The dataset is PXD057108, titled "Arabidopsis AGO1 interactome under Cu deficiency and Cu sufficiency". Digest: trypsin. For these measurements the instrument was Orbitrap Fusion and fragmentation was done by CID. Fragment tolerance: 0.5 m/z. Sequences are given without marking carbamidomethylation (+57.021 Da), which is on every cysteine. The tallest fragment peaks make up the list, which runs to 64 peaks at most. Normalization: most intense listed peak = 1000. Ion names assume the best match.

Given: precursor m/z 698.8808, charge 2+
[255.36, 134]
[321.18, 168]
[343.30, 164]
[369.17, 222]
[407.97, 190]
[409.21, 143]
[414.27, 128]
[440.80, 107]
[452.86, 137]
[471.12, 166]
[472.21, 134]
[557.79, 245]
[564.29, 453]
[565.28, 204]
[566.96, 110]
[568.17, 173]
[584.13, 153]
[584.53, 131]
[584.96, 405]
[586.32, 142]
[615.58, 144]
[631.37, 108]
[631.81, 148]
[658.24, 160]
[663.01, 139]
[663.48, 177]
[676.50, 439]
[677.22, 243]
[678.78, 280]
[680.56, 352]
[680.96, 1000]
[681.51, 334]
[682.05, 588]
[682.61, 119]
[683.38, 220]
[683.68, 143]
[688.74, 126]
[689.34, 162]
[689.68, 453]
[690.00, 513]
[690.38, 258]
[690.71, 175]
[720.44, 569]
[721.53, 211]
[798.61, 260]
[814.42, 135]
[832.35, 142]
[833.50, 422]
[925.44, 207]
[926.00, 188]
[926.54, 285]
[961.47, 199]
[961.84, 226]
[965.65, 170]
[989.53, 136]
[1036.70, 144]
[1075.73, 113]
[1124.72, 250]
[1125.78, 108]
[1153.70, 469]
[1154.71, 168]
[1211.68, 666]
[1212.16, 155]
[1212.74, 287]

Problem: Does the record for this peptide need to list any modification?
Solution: Nope.

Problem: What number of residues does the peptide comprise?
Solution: 12 residues long.

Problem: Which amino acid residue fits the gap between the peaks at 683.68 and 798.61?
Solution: The step is 114.93; aspartate (D) has residue mass 115.03 and matches it.

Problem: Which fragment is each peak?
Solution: y3 = 343.30, y5 = 584.53, y6 = 683.68, y7 = 798.61, y9 = 1124.72, y10 = 1211.68, b8 = 926.54, b10 = 1153.70, p-H2O^2+ = 690.00, y9 isotope = 1125.78, b10 isotope = 1154.71

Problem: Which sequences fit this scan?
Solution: GKSYYDVLQVPK (secure, 99%)

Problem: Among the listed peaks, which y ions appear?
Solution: y3, y5, y6, y7, y9 and y10.